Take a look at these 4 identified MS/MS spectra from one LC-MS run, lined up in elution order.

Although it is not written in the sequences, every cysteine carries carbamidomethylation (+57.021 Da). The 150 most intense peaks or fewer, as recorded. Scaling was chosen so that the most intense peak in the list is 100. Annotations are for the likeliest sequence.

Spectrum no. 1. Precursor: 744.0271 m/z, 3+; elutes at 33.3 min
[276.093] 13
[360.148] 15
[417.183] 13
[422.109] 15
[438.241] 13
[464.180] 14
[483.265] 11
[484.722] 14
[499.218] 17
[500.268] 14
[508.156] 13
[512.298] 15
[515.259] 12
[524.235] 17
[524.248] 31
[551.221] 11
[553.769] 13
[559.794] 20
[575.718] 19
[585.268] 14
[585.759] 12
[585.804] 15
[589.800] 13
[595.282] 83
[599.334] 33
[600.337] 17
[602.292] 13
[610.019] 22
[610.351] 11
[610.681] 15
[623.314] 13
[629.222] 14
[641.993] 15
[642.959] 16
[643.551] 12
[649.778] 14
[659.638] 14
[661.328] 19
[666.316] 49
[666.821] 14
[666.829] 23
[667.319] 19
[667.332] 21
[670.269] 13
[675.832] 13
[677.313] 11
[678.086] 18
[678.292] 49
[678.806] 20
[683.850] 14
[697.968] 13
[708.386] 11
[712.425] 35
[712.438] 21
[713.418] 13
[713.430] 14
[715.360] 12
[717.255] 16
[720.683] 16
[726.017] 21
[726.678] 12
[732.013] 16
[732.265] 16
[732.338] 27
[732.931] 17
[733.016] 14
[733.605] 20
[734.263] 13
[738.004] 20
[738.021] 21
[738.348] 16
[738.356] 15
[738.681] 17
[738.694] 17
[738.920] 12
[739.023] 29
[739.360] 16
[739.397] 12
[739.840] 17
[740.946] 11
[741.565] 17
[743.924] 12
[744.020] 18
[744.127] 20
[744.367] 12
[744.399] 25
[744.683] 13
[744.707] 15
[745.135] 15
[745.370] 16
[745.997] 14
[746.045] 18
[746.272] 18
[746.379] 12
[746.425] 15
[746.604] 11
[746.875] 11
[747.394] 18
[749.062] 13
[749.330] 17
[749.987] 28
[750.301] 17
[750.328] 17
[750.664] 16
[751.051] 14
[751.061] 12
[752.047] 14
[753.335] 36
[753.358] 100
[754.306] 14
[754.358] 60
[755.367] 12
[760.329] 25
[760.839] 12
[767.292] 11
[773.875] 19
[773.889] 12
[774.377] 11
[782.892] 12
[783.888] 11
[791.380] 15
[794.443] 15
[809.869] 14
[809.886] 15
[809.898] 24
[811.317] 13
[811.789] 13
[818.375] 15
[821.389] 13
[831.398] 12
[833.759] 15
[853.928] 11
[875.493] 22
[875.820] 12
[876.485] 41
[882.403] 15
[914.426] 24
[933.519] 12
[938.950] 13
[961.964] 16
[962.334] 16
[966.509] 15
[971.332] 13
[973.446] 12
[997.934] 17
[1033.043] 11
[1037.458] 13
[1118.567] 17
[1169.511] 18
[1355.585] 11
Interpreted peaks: y4 (524.248), y5 +A (595.282), y6 +A (666.316), y7 +S (753.358), y9²⁺ +SQ (484.722), y12 +GGS (1169.511), y12²⁺ (585.268), y13²⁺ +E (649.778), y14 +G (1355.585), y14²⁺ (678.292), b4 (500.268), b5 +V (599.334), b6 +I (712.425), b7 +Y (875.493), b7²⁺ (438.241), b10 +GEG (1118.567), b10²⁺ (559.794), b17²⁺ (853.928), y10-H2O (1037.458), b12-NH3²⁺ (623.314), b13-NH3²⁺ (666.829), b15-H2O²⁺ (773.875), b16-NH3²⁺ (809.886), p-H2O³⁺ (738.021), p³⁺ (744.020), int. GSSQ (360.148), b5 iso1 (600.337), y6 iso1 (667.319), b13-NH3²⁺ iso1 (667.332), b6 iso1 (713.430), p-H2O³⁺ iso1 (738.356), p-H2O³⁺ iso2 (738.694), p-H2O³⁺ iso3 (739.023), y7 iso1 (754.358), y7 iso2 (755.367), b15-H2O²⁺ iso1 (774.377)
Proposed peptide: KLEEVIYGEGGSSQSAAGEYR (99%)
Modified residues: none; Neutral mass: 2229.059 Da

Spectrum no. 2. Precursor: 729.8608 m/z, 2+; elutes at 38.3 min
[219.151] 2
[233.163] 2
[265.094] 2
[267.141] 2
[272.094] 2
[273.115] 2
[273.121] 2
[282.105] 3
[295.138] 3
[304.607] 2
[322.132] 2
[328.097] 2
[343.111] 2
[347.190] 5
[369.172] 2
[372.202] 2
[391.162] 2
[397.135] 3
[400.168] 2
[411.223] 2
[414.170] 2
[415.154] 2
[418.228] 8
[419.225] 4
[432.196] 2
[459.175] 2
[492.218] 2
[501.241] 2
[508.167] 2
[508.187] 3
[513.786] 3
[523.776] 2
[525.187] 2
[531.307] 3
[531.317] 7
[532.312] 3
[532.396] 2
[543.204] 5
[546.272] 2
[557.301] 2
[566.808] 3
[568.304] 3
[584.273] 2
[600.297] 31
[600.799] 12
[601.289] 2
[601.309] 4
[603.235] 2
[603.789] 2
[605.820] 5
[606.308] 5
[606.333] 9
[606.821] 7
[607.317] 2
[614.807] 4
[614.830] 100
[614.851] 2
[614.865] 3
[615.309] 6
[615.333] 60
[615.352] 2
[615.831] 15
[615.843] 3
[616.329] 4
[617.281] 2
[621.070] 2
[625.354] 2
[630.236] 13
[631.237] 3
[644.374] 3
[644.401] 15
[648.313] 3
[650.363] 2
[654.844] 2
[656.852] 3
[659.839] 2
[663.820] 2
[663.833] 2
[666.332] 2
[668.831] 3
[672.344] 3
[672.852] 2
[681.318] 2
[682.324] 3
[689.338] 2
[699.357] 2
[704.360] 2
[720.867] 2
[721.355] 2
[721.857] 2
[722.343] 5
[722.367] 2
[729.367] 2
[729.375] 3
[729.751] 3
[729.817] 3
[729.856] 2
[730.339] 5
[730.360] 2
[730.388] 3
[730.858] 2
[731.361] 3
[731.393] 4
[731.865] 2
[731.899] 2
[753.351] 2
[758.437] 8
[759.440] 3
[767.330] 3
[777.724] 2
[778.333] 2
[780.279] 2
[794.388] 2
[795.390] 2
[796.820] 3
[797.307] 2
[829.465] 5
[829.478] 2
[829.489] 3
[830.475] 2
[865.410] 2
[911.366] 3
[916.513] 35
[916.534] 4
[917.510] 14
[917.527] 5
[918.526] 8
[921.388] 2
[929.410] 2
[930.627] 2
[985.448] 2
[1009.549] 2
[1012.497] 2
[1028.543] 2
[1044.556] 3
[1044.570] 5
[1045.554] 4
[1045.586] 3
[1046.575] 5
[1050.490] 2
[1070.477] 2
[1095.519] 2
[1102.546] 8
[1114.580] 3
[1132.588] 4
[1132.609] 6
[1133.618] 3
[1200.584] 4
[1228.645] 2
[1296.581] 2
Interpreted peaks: y3 +EAK (347.190), y4 +A (418.228), y5 +L (531.317), y6 +L (644.401), y7 +N (758.437), y8 +A (829.478), y9 +S (916.513), y10 +Q (1044.570), y12 +PS (1228.645), y12²⁺ (614.830), y13²⁺ +D (672.344), b4 (415.154), b5 +Q (543.204), b6 +S (630.236), y10-H2O²⁺ (513.786), y11-NH3 (1114.580), y11-H2O²⁺ (557.301), y12-H2O²⁺ (605.820), y12-NH3²⁺ (606.308), y13-NH3²⁺ (663.820), b4-H2O (397.135), b5-H2O (525.187), b8-H2O (797.307), b9-NH3 (911.366), p-NH3²⁺ (721.355), p²⁺ (729.856), int. SAN (273.121), b6 iso1 (631.237), p-NH3²⁺ iso1 (721.857), p²⁺ iso1 (730.360), p²⁺ iso2 (730.858), p²⁺ iso3 (731.361), y7 iso1 (759.440), y8 iso1 (830.475), y9 iso1 (917.510)
Proposed peptide: DDPSQSANLLAEAK (99%)
Modified residues: none; Neutral mass: 1457.707 Da

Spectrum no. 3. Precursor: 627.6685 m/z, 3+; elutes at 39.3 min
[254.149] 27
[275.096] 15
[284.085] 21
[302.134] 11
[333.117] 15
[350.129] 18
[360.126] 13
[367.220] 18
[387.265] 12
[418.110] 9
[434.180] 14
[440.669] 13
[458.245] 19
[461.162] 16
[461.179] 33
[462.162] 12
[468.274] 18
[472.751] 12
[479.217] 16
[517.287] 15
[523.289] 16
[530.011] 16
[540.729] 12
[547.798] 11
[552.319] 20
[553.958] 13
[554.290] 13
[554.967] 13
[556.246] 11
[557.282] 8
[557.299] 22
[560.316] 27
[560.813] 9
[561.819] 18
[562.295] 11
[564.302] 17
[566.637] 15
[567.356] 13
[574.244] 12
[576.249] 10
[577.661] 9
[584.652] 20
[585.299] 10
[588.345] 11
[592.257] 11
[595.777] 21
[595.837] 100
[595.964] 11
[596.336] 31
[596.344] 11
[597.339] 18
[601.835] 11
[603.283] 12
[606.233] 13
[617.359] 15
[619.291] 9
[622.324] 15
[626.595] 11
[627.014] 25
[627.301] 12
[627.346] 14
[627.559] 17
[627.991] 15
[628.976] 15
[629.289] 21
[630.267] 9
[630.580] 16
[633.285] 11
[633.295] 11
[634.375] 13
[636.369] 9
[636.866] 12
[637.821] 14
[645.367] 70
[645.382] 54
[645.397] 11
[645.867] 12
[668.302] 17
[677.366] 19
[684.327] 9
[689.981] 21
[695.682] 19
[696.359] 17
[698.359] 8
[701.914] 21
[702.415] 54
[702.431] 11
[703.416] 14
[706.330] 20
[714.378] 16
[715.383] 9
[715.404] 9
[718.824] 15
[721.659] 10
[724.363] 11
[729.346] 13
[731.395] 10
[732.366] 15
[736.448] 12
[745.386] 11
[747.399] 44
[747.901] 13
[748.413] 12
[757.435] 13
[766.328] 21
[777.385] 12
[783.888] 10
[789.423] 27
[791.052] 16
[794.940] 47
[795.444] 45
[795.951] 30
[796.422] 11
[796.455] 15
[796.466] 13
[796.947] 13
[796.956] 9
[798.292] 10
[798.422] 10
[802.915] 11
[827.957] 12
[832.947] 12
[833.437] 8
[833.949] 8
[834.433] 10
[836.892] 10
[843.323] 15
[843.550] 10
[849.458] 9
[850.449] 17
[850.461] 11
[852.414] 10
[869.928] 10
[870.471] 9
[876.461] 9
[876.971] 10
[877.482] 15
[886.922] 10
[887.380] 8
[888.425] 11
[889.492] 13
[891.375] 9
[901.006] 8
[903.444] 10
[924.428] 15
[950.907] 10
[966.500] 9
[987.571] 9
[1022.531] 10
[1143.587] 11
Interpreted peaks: y5 (557.299), y7 +HR (850.449), y10²⁺ +AVV (560.316), y11²⁺ +A (595.837), y12²⁺ +V (645.367), y13²⁺ +L (701.914), y15²⁺ +GE (794.940), y16²⁺ +Y (876.461), y16³⁺ (584.652), b3 +EYG (350.129), b5 +EL (592.257), y6-NH3 (696.359), y7-NH3 (833.437), y12-H2O²⁺ (636.369), y12-NH3²⁺ (636.866), y14-H2O²⁺ (757.435), b4-H2O (461.162), b5-H2O (574.244), y10²⁺ iso1 (560.813), y11²⁺ iso1 (596.336), y12²⁺ iso1 (645.867), y15²⁺ iso1 (795.444), y15²⁺ iso2 (795.951), y15²⁺ iso3 (796.455)
Proposed peptide: EYGELVAAVVHRPPESK (99%)
Modified residues: none; Neutral mass: 1879.984 Da

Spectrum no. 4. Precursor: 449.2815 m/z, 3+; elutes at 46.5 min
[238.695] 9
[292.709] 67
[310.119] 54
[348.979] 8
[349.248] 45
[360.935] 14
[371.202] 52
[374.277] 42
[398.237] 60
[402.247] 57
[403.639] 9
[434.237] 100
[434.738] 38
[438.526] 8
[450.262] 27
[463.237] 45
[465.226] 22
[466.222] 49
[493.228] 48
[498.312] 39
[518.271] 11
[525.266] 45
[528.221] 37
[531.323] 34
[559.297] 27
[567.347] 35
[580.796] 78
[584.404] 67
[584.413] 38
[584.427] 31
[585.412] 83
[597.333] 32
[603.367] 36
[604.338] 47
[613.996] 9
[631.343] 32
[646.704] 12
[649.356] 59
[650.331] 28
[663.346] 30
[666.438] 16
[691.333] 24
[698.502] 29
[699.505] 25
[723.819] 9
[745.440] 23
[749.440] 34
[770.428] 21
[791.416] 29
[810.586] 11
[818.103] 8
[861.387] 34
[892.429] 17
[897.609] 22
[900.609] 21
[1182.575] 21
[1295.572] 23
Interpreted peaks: y3 +VKK (374.277), y5 +PI (584.413), y5²⁺ (292.709), y6²⁺ +L (349.248), y7 +L (810.586), y8 +S (897.609), b6 (649.356), b5-H2O (518.271), b6-H2O (631.343)
Proposed peptide: LATYSLLPIVKK (90%)
Modified residues: none; Neutral mass: 1344.823 Da

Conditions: Species sampled: Candidatus Lokiarchaeum ossiferum. Conditions of this sample: material: formaldehyde-crosslinked cell lysate; treatment: IgG beads (control); extract: immunoprecipitation, on-bead digest. The enzyme used for digestion was trypsin. Mass spectrometer used: timsTOF HT.